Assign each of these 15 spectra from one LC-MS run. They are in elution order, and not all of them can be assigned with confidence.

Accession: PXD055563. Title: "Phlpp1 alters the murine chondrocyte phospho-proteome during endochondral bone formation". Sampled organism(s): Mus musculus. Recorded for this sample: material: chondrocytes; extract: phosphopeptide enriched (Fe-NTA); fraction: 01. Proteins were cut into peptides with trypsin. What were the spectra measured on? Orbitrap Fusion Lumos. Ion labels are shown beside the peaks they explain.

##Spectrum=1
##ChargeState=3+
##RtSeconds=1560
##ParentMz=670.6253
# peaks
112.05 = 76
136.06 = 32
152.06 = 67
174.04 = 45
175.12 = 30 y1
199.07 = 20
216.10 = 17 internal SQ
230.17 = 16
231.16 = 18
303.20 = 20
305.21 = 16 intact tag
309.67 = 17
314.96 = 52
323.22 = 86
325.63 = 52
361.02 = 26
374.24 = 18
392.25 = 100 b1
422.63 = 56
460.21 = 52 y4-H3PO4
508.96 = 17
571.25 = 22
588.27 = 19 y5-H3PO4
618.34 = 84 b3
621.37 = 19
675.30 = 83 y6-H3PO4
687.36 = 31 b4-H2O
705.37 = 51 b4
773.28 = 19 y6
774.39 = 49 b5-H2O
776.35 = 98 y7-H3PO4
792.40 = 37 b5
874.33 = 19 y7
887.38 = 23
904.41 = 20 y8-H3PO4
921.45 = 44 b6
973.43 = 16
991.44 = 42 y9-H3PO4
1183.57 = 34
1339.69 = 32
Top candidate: (tmtpro)-SPESSESQTSQSES(ph)R - 70%; alternatively (tmtpro)-SPESSESQTSQS(ph)ESR - 30%
Localization is not certain.

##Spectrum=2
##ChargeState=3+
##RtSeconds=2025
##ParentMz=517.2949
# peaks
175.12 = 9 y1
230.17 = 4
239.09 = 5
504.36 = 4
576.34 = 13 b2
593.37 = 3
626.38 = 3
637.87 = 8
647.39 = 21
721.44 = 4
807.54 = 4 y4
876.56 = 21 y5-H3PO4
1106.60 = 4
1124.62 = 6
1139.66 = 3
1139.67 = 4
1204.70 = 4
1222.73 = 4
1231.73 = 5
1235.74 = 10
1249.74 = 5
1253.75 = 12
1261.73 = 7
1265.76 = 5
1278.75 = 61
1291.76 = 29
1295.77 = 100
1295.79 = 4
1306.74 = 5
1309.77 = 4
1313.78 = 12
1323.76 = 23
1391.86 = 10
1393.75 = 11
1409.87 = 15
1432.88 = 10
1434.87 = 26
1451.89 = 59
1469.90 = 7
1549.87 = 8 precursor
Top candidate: (tmtpro)-RDS(ph)SLK(tmtpro)R - 85%

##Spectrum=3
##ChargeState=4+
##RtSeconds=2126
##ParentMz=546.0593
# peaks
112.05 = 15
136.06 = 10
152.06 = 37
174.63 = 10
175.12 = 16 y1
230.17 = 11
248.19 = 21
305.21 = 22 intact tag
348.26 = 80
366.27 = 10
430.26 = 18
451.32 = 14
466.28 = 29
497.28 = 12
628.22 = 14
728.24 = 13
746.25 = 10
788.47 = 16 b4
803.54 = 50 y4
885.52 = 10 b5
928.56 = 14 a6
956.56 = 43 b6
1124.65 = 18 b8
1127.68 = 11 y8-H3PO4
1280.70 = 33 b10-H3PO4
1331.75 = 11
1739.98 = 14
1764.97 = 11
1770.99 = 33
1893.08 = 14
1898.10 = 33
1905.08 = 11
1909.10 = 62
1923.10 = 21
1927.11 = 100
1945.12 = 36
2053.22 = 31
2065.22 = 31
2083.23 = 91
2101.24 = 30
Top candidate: (tmtpro)-RAQQPAPASS(ph)PVK(tmtpro)R - 80%; alternatively (tmtpro)-RAQQPAPAS(ph)SPVK(tmtpro)R - 10%
Localization is not certain.

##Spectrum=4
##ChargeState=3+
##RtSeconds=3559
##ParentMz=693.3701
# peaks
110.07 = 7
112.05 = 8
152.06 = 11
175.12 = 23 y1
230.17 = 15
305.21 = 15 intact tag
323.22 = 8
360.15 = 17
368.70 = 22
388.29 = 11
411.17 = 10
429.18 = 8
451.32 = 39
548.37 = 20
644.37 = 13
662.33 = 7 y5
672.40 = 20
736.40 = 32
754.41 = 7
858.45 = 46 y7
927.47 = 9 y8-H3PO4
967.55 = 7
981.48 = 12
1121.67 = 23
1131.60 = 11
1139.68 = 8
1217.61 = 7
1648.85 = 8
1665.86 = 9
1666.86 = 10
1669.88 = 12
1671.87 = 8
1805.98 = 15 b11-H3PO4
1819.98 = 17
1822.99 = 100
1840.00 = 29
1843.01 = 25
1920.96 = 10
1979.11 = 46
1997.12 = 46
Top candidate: (tmtpro)-SQTK(tmtpro)S(ph)PVMLQDR - 80%; alternatively (tmtpro)-S(ph)QTK(tmtpro)SPVMLQDR - 5%
Localization is not certain.

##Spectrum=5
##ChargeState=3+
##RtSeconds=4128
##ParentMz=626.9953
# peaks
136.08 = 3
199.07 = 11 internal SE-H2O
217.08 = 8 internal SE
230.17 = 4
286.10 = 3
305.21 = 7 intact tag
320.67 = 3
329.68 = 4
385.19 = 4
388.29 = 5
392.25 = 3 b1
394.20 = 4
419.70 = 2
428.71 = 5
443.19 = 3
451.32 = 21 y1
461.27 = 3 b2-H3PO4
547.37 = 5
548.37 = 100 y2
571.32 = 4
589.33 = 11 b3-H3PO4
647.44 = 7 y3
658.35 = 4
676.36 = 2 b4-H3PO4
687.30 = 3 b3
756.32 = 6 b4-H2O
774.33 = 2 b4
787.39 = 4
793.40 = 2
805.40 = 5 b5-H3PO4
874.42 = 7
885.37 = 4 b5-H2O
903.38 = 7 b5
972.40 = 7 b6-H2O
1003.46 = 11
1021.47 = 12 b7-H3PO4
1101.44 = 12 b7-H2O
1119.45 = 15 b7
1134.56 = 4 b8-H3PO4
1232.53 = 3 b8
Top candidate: (tmtpro)-SS(ph)QSESEIVPK(tmtpro) - 95%

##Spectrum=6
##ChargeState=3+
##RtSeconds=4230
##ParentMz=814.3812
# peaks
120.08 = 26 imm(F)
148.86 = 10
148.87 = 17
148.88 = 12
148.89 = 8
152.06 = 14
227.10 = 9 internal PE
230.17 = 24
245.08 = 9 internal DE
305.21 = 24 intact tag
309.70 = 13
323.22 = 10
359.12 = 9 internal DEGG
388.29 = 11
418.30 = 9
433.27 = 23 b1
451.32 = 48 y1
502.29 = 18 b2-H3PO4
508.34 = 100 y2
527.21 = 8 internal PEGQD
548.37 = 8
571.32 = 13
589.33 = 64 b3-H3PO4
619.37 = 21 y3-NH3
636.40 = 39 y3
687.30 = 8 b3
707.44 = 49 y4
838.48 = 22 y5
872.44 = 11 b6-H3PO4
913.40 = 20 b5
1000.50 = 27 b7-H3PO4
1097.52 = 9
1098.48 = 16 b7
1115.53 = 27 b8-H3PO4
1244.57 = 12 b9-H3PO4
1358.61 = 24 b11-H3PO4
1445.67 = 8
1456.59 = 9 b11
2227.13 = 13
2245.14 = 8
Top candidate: (tmtpro)-QS(ph)SPEGQDEGGFMAQGK(tmtpro) - 55%; alternatively (tmtpro)-QSS(ph)PEGQDEGGFMAQGK(tmtpro) - 45%
Localization is not certain.

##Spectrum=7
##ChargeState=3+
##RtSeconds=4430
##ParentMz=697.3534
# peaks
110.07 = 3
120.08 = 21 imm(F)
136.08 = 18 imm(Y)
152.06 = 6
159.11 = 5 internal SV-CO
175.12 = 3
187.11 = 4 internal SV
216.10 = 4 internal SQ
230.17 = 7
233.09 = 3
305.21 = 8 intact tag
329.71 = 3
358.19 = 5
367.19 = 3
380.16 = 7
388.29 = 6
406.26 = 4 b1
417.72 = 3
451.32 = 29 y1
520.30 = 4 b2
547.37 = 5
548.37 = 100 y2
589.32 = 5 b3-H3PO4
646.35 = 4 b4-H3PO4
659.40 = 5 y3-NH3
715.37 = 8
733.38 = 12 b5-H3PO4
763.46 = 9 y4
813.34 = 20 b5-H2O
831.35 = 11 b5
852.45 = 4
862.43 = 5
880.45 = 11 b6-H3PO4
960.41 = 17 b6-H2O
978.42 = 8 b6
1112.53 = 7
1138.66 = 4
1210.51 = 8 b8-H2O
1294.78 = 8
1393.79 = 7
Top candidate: (tmtpro)-TNS(ph)GSFYSVSQPK(tmtpro) - 99%

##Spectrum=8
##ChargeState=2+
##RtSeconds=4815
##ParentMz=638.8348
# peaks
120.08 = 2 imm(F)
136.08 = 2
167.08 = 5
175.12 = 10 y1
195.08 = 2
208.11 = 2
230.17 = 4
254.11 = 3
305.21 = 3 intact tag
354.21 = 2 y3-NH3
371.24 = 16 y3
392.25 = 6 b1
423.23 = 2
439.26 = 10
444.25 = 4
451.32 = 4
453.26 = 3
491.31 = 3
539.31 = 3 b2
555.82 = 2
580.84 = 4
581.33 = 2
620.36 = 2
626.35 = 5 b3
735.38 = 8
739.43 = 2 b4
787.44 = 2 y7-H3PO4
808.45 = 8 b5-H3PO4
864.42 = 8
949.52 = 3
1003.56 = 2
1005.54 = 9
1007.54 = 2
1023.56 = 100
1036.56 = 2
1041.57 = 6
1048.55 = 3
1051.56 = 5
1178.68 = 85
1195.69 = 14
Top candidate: (tmtpro)-SFSIS(ph)PVR - 99%

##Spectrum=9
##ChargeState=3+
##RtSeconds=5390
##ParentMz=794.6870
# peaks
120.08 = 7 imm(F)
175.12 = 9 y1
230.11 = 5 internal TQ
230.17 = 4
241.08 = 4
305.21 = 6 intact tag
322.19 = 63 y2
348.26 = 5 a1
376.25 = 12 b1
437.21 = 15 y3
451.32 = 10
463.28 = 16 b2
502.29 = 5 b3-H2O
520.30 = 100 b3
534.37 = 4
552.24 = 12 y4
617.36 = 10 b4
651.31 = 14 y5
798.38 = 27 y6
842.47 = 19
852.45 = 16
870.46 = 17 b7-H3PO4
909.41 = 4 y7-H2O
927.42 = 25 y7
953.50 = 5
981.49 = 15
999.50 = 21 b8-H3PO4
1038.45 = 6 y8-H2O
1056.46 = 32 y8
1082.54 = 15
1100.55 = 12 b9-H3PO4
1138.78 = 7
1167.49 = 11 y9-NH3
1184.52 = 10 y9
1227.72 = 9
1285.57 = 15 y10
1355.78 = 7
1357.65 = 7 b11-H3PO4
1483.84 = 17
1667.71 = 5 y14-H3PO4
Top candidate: (tmtpro)-ASGPPSS(ph)ETQEEFVDDFR - 50%; alternatively (tmtpro)-ASGPPS(ph)SETQEEFVDDFR - 50%
Localization is not certain.

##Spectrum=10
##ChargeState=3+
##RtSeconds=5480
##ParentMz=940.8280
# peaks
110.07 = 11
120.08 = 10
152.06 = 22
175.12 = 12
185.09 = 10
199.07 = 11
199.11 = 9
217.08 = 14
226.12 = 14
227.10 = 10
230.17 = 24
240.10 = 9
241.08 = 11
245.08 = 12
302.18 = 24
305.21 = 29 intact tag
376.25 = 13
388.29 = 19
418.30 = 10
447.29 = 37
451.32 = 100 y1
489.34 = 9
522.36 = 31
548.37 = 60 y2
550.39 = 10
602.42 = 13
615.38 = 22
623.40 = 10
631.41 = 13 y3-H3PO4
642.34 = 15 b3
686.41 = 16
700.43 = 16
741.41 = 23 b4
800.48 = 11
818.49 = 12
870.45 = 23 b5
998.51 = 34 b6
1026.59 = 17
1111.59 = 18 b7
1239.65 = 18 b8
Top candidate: (tmtpro)-SYSVEQLQPSALAPQTST(ph)PK(tmtpro) - 80%

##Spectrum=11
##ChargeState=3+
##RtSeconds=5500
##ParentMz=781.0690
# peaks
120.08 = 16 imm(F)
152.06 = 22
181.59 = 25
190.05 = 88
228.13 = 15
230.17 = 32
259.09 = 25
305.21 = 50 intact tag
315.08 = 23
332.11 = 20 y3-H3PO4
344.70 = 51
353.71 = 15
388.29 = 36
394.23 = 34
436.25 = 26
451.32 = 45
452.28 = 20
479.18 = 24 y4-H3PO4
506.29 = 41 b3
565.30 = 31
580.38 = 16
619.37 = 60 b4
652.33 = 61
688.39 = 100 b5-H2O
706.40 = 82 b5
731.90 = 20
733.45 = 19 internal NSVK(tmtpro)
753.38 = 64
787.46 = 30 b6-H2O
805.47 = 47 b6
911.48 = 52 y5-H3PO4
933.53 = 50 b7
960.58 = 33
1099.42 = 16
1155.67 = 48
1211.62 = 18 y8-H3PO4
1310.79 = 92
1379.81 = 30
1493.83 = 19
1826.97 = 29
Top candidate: (tmtpro)-GGSISVQVNSVK(tmtpro)FDS(ph)E - 98%

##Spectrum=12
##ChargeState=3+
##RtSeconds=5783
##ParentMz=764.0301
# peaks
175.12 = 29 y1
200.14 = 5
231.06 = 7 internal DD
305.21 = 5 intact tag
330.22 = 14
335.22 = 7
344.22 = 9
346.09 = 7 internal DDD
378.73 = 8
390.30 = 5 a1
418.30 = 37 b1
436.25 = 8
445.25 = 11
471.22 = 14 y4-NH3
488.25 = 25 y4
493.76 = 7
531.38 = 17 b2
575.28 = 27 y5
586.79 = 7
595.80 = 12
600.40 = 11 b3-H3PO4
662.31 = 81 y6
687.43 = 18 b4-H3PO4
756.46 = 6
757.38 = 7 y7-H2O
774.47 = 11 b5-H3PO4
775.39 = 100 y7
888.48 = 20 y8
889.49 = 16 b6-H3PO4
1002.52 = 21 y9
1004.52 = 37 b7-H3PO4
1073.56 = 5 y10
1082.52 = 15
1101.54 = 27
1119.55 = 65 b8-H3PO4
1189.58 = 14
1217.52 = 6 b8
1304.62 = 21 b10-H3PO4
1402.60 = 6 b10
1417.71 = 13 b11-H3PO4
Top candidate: (tmtpro)-LLS(ph)SSDDDANILSSPTDR - 70%; alternatively (tmtpro)-LLSS(ph)SDDDANILSSPTDR - 25%
Localization is not certain.

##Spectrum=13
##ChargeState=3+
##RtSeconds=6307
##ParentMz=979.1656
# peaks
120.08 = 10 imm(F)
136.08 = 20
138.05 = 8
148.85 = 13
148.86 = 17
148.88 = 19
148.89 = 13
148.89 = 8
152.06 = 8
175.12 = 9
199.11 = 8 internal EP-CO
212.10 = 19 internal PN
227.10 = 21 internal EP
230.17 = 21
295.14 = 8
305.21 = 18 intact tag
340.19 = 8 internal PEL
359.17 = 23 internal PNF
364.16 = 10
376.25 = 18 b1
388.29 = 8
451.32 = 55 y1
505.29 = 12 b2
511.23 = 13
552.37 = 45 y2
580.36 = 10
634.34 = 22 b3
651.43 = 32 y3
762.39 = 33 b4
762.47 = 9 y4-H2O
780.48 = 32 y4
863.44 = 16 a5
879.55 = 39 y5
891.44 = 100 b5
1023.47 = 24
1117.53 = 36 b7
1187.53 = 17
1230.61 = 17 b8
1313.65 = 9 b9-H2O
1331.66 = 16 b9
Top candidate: (tmtpro)-AEEQEPELTST(ph)PNFVVEVTK(tmtpro) - 85%; alternatively (tmtpro)-AEEQEPELTS(ph)TPNFVVEVTK(tmtpro) - 15%
Localization is not certain.

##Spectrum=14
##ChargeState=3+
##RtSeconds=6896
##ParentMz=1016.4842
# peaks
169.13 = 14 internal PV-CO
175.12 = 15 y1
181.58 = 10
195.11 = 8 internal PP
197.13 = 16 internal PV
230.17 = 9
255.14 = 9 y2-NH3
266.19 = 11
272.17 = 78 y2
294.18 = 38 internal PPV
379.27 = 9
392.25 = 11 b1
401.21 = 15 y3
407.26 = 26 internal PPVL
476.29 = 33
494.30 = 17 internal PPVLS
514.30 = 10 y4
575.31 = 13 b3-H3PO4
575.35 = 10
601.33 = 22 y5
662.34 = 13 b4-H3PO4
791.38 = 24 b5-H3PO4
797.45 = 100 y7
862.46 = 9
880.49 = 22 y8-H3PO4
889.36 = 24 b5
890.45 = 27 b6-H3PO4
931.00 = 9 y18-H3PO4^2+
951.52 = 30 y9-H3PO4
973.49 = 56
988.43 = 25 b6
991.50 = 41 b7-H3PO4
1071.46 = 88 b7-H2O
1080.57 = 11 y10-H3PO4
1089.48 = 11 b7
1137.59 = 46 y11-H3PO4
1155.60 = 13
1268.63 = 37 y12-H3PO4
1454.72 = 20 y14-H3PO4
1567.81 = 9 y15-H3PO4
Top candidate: (tmtpro)-SNS(ph)SEVTPPVLSVMGEAT(ph)PVSIEPR - 70%; alternatively (tmtpro)-SNSS(ph)EVTPPVLSVMGEAT(ph)PVSIEPR - 30%
Localization is not certain.

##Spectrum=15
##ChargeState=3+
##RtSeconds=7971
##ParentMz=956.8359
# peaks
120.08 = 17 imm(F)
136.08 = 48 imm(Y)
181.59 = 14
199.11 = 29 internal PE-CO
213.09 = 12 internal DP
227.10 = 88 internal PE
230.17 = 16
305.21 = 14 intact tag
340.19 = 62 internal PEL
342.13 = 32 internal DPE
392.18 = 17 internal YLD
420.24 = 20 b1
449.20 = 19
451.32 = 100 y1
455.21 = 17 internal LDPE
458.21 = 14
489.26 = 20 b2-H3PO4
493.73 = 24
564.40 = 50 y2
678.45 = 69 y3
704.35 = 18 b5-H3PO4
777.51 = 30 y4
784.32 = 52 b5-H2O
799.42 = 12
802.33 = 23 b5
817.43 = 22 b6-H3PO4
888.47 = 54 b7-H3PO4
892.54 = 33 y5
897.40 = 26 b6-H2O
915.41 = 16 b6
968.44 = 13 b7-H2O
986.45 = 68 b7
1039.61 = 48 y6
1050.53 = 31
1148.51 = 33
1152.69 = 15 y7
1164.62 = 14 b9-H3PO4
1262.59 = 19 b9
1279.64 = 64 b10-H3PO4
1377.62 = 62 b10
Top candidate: (tmtpro)-DS(ph)GGTLAYLDPELLFDVNLK(tmtpro) - 99%